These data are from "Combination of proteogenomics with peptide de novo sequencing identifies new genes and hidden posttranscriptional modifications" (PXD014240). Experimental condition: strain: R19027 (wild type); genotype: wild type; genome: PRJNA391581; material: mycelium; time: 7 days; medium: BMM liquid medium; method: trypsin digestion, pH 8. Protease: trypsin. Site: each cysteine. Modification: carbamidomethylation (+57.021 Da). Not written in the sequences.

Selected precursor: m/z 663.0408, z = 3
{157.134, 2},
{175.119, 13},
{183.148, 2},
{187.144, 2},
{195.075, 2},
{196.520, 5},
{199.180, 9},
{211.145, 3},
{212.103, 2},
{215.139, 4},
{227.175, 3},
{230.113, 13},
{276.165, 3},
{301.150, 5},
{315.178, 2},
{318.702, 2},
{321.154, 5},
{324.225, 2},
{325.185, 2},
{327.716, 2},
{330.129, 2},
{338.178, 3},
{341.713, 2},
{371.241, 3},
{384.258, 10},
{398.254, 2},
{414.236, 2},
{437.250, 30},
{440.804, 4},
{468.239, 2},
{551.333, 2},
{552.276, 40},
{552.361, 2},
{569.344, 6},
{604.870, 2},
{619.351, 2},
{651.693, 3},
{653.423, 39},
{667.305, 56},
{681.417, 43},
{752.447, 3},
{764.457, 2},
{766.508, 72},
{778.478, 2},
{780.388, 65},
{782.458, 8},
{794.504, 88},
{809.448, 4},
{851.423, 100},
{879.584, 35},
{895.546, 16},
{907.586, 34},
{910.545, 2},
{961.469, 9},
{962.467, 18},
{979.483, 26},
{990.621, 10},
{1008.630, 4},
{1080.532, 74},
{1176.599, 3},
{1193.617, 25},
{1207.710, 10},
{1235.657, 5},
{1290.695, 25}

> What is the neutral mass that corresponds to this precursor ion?
Neutral mass: 1986.101 Da; formula: (m/z − 1.00728) × 3.

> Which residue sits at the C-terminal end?
Arginine, symbol R.

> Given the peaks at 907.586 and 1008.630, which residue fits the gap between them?
Here the gap is 101.044, a match for threonine (T) with its residue mass of 101.048.

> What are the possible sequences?
KRWPIIITQAIDDVYR 99%

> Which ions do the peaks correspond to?
851.423 [y7]; 794.504 [b6]; 1080.532 [y9]; 766.508 [a6]; 780.388 [y6]; 667.305 [y5]; 681.417 [b5]; 552.276 [y4]; 653.423 [a5]; 907.586 [b7]; 437.250 [y3]; 979.483 [y8]; 1193.617 [y10]; 962.467 [y8-NH3]; 230.113 [TQ internal]; 175.119 [y1]; 990.621 [b8-H2O]; 199.180 [II-CO internal]; 961.469 [y8-H2O]; 301.150 [TQA internal]; 321.154 [y2-NH3]; 215.139 [IT internal]; 1008.630 [b8]; 227.175 [II internal]; 211.145 [PI internal]; 338.178 [y2]; 1176.599 [y10-NH3]; 414.236 [ITQA internal]; 183.148 [PI-CO internal]; 324.225 [PII internal]; 187.144 [IT-CO internal]; 330.129 [DDV internal]; 212.103 [TQ-H2O internal]

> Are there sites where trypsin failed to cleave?
2 altogether: after K1 and R2.

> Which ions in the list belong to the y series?
y1, y2, y3, y4, y5, y6, y7, y8, y9 and y10.

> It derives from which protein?
Sugar phosphate phosphatase (SMACR_08203, A0A8S8ZD29), residues 25 to 40.

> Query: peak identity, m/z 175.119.
At m/z 175.119: y1, corresponding to the last residue (R), charge 1+.